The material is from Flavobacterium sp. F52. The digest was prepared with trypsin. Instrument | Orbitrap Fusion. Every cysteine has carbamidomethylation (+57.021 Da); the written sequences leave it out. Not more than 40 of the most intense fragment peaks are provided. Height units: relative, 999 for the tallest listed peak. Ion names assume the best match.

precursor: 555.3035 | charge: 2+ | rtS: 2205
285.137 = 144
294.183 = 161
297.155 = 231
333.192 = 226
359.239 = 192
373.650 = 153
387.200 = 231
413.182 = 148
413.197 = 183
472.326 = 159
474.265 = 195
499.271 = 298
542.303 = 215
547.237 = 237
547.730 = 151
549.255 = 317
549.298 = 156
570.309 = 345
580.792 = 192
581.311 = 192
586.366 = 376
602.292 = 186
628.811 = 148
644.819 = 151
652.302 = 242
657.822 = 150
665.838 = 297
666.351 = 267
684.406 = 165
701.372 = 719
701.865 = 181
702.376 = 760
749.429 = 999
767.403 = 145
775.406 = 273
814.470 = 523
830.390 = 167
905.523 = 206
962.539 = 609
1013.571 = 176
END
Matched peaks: 359.24 [y3], 472.33 [y4], 586.37 [y5], 749.43 [y6], 905.52 [y8], 962.54 [y9]
Best hit: FGGVYNILAR (90%)
Mods: none; Calculated monoisotopic mass: 1108.6029 Da; Intensity explained: 23%; Cleavages seen: 6 of 9; Precursor neutral mass: 1108.592 Da; Order not fixed by the main ion series: G3-V4, L8-R10